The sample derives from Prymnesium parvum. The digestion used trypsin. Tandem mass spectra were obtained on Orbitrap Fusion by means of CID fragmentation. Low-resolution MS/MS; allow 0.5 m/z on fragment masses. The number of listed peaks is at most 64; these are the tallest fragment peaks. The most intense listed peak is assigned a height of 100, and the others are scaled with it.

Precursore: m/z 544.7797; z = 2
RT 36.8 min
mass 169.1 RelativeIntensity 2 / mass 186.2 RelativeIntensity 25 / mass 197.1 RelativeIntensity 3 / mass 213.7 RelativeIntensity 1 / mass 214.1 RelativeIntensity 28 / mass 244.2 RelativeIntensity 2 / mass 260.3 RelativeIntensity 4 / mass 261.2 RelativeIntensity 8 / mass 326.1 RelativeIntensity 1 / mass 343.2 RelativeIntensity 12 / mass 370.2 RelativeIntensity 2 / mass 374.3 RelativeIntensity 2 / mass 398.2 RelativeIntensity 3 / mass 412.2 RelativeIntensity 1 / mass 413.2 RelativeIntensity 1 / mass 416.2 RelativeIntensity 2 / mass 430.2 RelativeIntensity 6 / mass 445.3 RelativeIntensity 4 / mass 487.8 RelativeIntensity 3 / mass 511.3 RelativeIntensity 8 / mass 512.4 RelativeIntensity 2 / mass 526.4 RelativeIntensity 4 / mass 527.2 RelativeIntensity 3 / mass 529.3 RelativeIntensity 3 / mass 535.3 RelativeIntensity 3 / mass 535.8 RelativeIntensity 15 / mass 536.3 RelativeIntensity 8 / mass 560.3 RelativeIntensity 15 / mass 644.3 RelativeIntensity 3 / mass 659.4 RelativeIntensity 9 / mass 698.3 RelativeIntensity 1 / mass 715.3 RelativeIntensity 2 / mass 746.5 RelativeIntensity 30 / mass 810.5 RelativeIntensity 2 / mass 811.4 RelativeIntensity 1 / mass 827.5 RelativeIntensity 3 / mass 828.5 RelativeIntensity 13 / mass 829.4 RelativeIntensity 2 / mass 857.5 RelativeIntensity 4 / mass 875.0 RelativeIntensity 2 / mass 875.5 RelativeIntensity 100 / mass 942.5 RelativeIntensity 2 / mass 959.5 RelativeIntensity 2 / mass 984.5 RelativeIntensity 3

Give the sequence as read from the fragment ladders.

The neutral mass calculated from the precursor m/z 544.7797 and charge 2+ is 1087.545 Da.

Take water plus a proton (19.018) as the start and read the y series from the C-terminus:
y2 261.2: +242.2 = a gap that could be E + L/I, or K/Q + N
y3 374.3: +113.1 = L/I
y4 445.3: +71.0 = A
y5 560.3: +115.0 = D
y6 659.4: +99.1 = V
y7 746.5: +87.1 = S
y8 875.5: +129.0 = E
What is left from the last y ion to MH+: 213.1 = a gap that could be G + R, or N + V

b series from the N-terminal end, starting value H+ (1.007):
b2 214.1: +213.1 = a gap that could be G + R, or N + V
b3 343.2: +129.1 = E
b4 430.2: +87.0 = S
b5 529.3: +99.1 = V
b6 644.3: +115.0 = D
b8 828.5: +184.2 = a gap that could be A + L/I, or P + S
b9 942.5: +114.0 = N
What is left from the last b ion to MH+ less water: 128.0 = K/Q

Partial sequence: {213.1}ESVDALN(K/Q). L stands for leucine or isoleucine, which have the same mass.

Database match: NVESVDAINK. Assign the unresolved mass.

213.1 Da is NV, whose residues add up to 213.111.
Peptide mass: 1087.551 Da (calculated).

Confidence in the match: 0.99
Marked peaks: 186.2 = a2, 197.1 = b2-NH3, 214.1 = b2, 261.2 = y2, 326.1 = b3-NH3, 343.2 = b3, 374.3 = y3, 412.2 = b4-H2O, 413.2 = b4-NH3, 430.2 = b4, 445.3 = y4, 487.8 = y9²⁺, 511.3 = b5-H2O, 529.3 = b5, 535.8 = parent-H2O²⁺, 560.3 = y5, 644.3 = b6, 659.4 = y6, 698.3 = b7-NH3, 746.5 = y7, 810.5 = b8-H2O, 828.5 = b8, 829.4 = b8 iso1, 857.5 = y8-H2O, 875.5 = y8, 942.5 = b9